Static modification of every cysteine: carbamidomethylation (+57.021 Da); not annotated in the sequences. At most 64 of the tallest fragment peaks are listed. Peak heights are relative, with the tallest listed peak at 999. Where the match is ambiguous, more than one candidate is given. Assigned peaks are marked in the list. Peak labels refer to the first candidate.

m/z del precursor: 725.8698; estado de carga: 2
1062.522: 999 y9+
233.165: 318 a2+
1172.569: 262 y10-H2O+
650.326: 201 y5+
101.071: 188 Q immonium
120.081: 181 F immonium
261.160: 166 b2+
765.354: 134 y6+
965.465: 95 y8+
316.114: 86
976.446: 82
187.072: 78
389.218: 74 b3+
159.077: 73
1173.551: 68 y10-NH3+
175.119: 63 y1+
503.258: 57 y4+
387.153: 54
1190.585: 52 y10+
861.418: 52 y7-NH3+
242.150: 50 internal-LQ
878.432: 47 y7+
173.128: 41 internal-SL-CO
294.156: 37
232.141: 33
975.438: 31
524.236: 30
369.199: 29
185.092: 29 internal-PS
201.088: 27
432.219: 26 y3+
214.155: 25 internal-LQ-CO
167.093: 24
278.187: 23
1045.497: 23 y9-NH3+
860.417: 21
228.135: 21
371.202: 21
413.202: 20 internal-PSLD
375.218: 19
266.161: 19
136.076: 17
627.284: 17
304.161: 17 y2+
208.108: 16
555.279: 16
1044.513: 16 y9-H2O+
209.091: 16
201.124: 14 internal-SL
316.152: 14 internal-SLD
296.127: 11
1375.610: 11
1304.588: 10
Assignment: FLQPSLDFAQER
Chance of being right: 0.99
Chemical formula: C66H99N17O20 | Monoisotopic mass: 1449.7252 Da | Precursor mass error: -0.1 ppm | Intensity explained: 80% | Cleavages seen: 10 of 11 | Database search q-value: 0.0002 | Protein: Argininosuccinate synthase (BJF96_g8571, A0A2J8D106) | Protein positions: 332-343 | Organism: Verticillium dahliae | Observed mass: 1449.725 Da | Termini: one end was not made by the enzyme

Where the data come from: The sample comes from Verticillium dahliae JR2. Recorded for this sample: strain: JR2; material: mycelium; medium: simulated xylem medium; time: 2 days; extract: GFP pull-down eluate. The digest was prepared with trypsin. For these measurements the instrument was Q Exactive HF. Multiply charged fragments may be listed at their singly charged m/z, since the data were charge-deconvoluted.